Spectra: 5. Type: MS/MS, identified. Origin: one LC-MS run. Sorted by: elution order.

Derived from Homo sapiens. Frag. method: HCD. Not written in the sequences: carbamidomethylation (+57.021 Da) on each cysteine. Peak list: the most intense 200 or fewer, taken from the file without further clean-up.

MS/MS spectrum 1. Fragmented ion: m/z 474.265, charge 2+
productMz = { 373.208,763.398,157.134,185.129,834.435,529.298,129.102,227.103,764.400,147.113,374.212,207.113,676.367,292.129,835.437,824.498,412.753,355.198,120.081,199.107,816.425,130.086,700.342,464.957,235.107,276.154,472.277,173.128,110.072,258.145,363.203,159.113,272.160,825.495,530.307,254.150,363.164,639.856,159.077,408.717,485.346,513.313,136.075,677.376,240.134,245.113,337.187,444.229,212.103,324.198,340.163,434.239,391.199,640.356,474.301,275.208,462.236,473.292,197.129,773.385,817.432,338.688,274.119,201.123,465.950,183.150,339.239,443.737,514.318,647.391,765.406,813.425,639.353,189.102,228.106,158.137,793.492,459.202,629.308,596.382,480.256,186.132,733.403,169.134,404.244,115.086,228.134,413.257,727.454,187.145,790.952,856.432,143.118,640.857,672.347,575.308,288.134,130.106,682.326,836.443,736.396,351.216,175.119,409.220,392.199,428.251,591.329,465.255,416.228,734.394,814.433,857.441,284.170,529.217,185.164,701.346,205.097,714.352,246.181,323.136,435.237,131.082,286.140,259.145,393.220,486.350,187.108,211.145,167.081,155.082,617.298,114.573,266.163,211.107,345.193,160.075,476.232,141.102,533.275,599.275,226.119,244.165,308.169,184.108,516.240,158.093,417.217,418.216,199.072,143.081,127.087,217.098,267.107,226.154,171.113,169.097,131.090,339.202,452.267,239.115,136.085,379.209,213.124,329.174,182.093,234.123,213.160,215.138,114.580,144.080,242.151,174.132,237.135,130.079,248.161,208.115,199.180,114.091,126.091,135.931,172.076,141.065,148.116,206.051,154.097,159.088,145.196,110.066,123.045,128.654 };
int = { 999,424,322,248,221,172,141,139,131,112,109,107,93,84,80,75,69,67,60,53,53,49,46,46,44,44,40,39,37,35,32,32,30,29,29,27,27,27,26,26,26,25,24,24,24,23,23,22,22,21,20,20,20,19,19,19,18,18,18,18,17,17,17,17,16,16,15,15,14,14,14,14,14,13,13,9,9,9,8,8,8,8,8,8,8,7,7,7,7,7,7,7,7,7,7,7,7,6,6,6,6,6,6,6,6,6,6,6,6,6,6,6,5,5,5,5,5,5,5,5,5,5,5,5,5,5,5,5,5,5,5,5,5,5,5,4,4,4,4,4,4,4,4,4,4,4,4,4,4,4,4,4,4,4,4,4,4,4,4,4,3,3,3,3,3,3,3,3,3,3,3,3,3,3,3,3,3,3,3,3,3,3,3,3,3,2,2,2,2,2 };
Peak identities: immonium F = 120.081, y1-H2O = 129.102, y1-NH3 = 130.086, y1-H2O+i = 130.106, internal-AS-CO = 131.082, y1-NH3+i = 131.090, internal-AS-H2O = 141.065, y1 = 147.113, y1+i = 148.116, a2 = 157.134, a2+i = 158.137, internal-AS = 159.077, internal-VP-CO = 169.134, b2 = 185.129, b2+i = 186.132, internal-VP = 197.129, internal-PE-CO = 199.107, internal-FG = 205.097, internal-SF-CO = 207.113, internal-SF-CO+i = 208.115, internal-SF-H2O = 217.098, internal-PE = 227.103, internal-PE+i = 228.106, internal-SF = 235.107, a3 = 244.165, b3-H2O = 254.150, y2-H2O = 258.145, y2-H2O+i = 259.145, b3 = 272.160, internal-SFG-H2O = 274.119, y2 = 276.154, internal-SFG = 292.129, y6^2 = 338.688, y3-H2O = 355.198, internal-ASFG = 363.164, y3 = 373.208, y3+i = 374.212, internal-SFGV = 391.199, internal-SFGV+i = 392.199, y8-H2O^2 = 408.717, y8-H2O^2+i = 409.220, precursor-H2O^2 = 465.255, y4 = 472.277, y5 = 529.298, y6 = 676.367, y6+i = 677.376, y7 = 763.398, y7+i = 764.400, y7+2i = 765.406, y8-H2O = 816.425, y8-H2O+i = 817.432, y8 = 834.435, y8+i = 835.437, y8+2i = 836.443
Ranking:
#1 IASFGVPEK (very high, 99%)
Calculated mass: 946.5124 Da
Bonds covered: 8 of 8

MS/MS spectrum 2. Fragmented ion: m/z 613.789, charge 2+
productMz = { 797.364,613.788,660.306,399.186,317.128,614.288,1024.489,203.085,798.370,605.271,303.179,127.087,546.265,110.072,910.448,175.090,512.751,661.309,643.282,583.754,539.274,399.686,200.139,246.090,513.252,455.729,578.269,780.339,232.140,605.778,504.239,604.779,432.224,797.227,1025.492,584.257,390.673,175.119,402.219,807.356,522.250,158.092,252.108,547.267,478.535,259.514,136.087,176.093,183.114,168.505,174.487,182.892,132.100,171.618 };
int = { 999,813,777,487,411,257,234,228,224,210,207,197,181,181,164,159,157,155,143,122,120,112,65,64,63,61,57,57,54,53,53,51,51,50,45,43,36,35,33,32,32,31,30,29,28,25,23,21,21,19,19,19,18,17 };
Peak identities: immonium H = 110.072, y1-NH3 = 158.092, a2 = 175.090, y1 = 175.119, a2+i = 176.093, b2 = 203.085, y2 = 232.140, internal-MN = 246.090, internal-HN = 252.108, y3 = 303.179, b3 = 317.128, y7-NH3^2 = 390.673, y7^2 = 399.186, y7^2+i = 399.686, y4 = 432.224, y8^2 = 455.729, y9-NH3^2 = 504.239, y9^2 = 512.751, y9^2+i = 513.252, y5 = 546.265, y5+i = 547.267, y10^2 = 578.269, precursor-H2O^2 = 604.779, precursor-NH3^2 = 605.271, precursor-NH3^2+i = 605.778, precursor^2 = 613.788, precursor^2+i = 614.288, y6-NH3 = 643.282, y6 = 660.306, y6+i = 661.309, y7-NH3 = 780.339, y7 = 797.364, y7+i = 798.370, y8 = 910.448, y9 = 1024.489, y9+i = 1025.492
Ranking:
#1 AMNLHNNEAGR (very high, 99%)
Calculated mass: 1225.5622 Da
Bonds covered: 10 of 10

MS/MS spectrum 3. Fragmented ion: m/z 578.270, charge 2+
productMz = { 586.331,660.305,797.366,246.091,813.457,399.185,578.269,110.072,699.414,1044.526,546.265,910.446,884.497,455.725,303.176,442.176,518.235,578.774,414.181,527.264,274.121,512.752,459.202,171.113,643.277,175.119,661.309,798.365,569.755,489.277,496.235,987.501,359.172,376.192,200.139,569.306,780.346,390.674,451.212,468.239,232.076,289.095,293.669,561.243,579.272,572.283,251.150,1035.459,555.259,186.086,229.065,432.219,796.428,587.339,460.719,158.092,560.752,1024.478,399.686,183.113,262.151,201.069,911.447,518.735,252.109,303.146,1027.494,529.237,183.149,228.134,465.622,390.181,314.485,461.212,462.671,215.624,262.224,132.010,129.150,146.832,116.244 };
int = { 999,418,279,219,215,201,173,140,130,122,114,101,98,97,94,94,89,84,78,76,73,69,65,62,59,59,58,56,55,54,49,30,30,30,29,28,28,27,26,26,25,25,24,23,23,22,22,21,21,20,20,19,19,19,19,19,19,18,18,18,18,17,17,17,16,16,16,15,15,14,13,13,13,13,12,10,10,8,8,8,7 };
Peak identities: immonium H = 110.072, y1-NH3 = 158.092, y1 = 175.119, internal-NL-CO = 200.139, internal-NL = 228.134, b2-NH3 = 229.065, b2 = 246.091, internal-LH = 251.150, internal-HN = 252.109, y3 = 303.176, b3 = 359.172, y7-H2O^2 = 390.181, y7-NH3^2 = 390.674, y7^2 = 399.185, y7^2+i = 399.686, y4 = 432.219, y8^2 = 455.725, a4 = 468.239, b4 = 496.235, y9^2 = 512.752, y5-NH3 = 529.237, y5 = 546.265, precursor-NH3^2 = 569.755, precursor^2 = 578.269, precursor^2+i = 578.774, precursor^2+2i = 579.272, y6-NH3 = 643.277, y6 = 660.305, y6+i = 661.309, y7-NH3 = 780.346, y7 = 797.366, y7+i = 798.365, y8 = 910.446, y8+i = 911.447, y9 = 1024.478
Ranking:
#1 MNLHNNEAGR (very high, 99%)
Calculated mass: 1154.5251 Da
Bonds covered: 8 of 9

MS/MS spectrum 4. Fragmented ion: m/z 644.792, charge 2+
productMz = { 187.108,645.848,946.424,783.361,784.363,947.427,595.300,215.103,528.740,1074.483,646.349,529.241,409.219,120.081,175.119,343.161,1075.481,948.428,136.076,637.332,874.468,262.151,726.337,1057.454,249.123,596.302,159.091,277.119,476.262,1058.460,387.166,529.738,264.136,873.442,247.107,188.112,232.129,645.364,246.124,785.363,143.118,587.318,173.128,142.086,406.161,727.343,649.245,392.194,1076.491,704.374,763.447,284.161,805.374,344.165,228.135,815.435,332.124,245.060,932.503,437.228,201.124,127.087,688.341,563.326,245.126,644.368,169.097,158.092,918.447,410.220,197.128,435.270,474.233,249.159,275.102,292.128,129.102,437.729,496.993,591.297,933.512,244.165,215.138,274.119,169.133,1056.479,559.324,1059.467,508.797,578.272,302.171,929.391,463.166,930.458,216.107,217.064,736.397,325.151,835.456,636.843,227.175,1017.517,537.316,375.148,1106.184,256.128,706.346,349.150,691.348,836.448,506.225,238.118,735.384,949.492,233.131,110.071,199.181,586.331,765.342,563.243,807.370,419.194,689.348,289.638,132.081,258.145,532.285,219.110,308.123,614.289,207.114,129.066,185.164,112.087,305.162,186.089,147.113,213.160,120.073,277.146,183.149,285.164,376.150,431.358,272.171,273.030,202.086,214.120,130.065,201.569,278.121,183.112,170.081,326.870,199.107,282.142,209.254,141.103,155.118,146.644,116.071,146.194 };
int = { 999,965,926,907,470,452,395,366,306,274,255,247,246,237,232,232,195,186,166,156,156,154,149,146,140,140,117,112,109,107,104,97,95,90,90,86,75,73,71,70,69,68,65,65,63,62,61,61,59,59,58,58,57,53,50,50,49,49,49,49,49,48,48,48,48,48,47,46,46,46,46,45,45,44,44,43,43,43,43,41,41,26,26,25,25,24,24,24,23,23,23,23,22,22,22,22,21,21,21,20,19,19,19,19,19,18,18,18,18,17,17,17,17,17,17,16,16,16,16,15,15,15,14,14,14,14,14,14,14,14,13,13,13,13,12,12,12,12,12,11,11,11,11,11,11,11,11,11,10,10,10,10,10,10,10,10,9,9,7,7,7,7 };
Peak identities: immonium R-NH3 = 112.087, immonium F = 120.081, immonium Y = 136.076, y1-NH3 = 158.092, immonium W = 159.091, y1 = 175.119, a2 = 187.108, a2+i = 188.112, b2 = 215.103, b2+i = 216.107, internal-VQ = 228.135, y2-NH3 = 245.126, y2 = 262.151, internal-QY-CO = 264.136, internal-QY = 292.128, b3-H2O = 325.151, b3 = 343.161, b3+i = 344.165, internal-QYG = 349.150, internal-GMW = 375.148, y3-NH3 = 392.194, y3 = 409.219, y3+i = 410.220, b4 = 506.225, y8-H2O^2 = 528.740, y8-H2O^2+i = 529.241, y8-H2O^2+2i = 529.738, b5 = 563.243, y4-NH3 = 578.272, y4 = 595.300, y4+i = 596.302, y5 = 726.337, y5+i = 727.343, y6 = 783.361, y6+i = 784.363, y6+2i = 785.363, y7-NH3 = 929.391, y7 = 946.424, y7+i = 947.427, y7+2i = 948.428, y8-H2O = 1056.479, y8-NH3 = 1057.454, y8-NH3+i = 1058.460, y8-NH3+2i = 1059.467, y8 = 1074.483, y8+i = 1075.481, y8+2i = 1076.491
Ranking:
#1 DVQYGMWFSR (very high, 99%)
Calculated mass: 1287.5706 Da
Bonds covered: 8 of 9

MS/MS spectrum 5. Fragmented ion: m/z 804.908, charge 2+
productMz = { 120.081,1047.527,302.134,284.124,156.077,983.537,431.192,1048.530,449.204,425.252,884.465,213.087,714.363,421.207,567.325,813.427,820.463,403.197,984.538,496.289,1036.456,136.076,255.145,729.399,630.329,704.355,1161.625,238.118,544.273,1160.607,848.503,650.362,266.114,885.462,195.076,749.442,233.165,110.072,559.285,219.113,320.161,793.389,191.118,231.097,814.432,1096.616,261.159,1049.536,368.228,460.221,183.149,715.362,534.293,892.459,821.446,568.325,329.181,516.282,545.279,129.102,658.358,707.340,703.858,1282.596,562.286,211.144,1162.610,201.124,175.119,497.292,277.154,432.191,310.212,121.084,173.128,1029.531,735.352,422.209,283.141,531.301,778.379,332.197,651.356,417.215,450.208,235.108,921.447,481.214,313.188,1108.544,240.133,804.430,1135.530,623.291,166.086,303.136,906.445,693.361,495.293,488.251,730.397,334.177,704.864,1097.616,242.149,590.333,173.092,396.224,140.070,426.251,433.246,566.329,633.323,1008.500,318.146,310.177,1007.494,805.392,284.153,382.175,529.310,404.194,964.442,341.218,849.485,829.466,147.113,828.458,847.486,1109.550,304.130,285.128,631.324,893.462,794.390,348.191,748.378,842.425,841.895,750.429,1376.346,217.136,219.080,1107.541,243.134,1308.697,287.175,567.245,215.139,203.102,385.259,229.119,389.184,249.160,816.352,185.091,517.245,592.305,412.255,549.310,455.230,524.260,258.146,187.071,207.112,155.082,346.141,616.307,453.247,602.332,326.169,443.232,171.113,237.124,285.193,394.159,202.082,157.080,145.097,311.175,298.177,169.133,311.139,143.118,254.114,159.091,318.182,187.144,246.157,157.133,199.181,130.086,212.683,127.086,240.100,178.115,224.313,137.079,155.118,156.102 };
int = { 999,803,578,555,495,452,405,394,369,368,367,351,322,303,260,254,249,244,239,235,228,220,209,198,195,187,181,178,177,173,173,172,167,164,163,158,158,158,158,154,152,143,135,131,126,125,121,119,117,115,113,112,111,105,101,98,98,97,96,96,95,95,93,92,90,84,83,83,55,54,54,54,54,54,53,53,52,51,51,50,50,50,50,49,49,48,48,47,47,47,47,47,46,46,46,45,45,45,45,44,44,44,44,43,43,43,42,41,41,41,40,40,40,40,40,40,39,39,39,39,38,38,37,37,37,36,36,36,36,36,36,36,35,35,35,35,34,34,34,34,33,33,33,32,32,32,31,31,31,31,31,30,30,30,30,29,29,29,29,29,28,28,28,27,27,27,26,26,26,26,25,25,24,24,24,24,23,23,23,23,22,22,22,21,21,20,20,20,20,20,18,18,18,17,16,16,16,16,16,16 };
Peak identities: immonium H = 110.072, immonium F = 120.081, immonium F+i = 121.084, immonium Y = 136.076, immonium Y+i = 137.079, internal-AV-CO = 143.118, internal-TA-CO = 145.097, internal-TA-H2O = 155.082, y1 = 156.077, y1+i = 157.080, internal-AV = 171.113, internal-TA = 173.092, internal-AF-CO = 191.118, a2 = 203.102, internal-YA-CO = 207.112, b2-H2O = 213.087, internal-M[+15.9949]A = 219.080, internal-AF = 219.113, b2 = 231.097, internal-FI-CO = 233.165, internal-YA = 235.108, internal-AGL = 242.149, internal-IY-CO = 249.160, y2 = 255.145, internal-FI = 261.159, internal-IY = 277.154, b3-H2O = 284.124, b3-H2O+i = 285.128, b3 = 302.134, b3+i = 303.136, internal-AAGL = 313.188, internal-AVM[+15.9949] = 318.146, internal-TAF = 320.161, internal-AFI = 332.197, internal-YAV = 334.177, internal-AGLV = 341.218, internal-IYA = 348.191, y3 = 368.228, internal-AVM[+15.9949]A = 389.184, a4 = 421.207, a4+i = 422.209, y4 = 425.252, b4-H2O = 431.192, internal-TAFI = 433.246, b4 = 449.204, b4+i = 450.208, internal-YAVM[+15.9949] = 481.214, y5 = 496.289, y5+i = 497.292, a5 = 534.293, b5-H2O = 544.273, b5-H2O+i = 545.279, b5 = 562.286, y6 = 567.325, y6+i = 568.325, y7-CH4SO = 650.362, b6-H2O = 707.340, y7 = 714.363, y7+i = 715.362, b7-H2O = 778.379, y8 = 813.427, y8+i = 814.432, y9-CH4SO = 820.463, y9 = 884.465, y9+i = 885.462, y10-CH4SO = 983.537, y10-CH4SO+i = 984.538, y10 = 1047.527, y10+i = 1048.530, b10-CH4SO = 1049.536, y11-CH4SO = 1096.616, y11-CH4SO+i = 1097.616, y11 = 1160.607
Ranking:
#1 ETAFIYAVM[+15.9949]AAGLVH (very high, 99%)
Calculated mass: 1607.8018 Da
Bonds covered: 13 of 14